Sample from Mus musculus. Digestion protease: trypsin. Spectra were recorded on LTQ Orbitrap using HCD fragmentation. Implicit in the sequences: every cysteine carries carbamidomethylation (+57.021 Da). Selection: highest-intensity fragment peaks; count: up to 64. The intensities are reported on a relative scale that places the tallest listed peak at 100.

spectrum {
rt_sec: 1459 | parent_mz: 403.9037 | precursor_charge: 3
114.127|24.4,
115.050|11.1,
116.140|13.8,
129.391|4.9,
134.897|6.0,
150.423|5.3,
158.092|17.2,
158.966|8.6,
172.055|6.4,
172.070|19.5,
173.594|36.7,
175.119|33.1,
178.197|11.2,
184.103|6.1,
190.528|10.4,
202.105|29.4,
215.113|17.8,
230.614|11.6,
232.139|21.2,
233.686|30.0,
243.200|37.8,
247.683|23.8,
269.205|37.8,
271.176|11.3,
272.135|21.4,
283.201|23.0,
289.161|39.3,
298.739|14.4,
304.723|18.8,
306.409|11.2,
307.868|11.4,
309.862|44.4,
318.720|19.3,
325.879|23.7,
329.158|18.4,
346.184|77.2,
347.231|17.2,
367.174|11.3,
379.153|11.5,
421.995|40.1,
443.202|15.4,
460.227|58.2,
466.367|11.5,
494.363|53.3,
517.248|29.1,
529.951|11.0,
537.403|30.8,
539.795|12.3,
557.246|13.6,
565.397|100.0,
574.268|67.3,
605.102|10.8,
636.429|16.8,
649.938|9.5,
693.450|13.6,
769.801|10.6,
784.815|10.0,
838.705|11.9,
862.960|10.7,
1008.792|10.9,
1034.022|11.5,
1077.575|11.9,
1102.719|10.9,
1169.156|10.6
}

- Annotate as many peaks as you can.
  {"y1 +R": 175.119, "y2 +G": 232.139, "y3 +G": 289.161, "y4 +G": 346.184, "y4²⁺": 173.594, "y5²⁺ +G": 202.105, "y6 +G": 460.227, "y6²⁺": 230.614, "y7 +G": 517.248, "y8 +G": 574.268, "y13²⁺": 539.795, "b4": 494.363, "b4²⁺": 247.683, "b5 +A": 565.397, "b5²⁺": 283.201, "b6 +A": 636.429, "b6²⁺": 318.720, "b7 +G": 693.450, "b7²⁺": 347.231, "y1-NH3": 158.092, "y2-NH3": 215.113, "y3-NH3": 272.135, "y4-NH3": 329.158, "y6-NH3": 443.202, "y8-NH3": 557.246, "a4": 466.367, "a5": 537.403, "internal-GG": 115.050, "internal-GGG": 172.070}

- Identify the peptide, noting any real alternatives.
  (me2+4)-VK(me2+4)MAAAGGGGGGGR
Probability correct: 90%

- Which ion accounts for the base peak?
  m/z 565.397, ion b5, the first 5 residues (VKMAA), charge 1+.

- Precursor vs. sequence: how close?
  m/z (calc) = 403.9039; error = -0.6 ppm.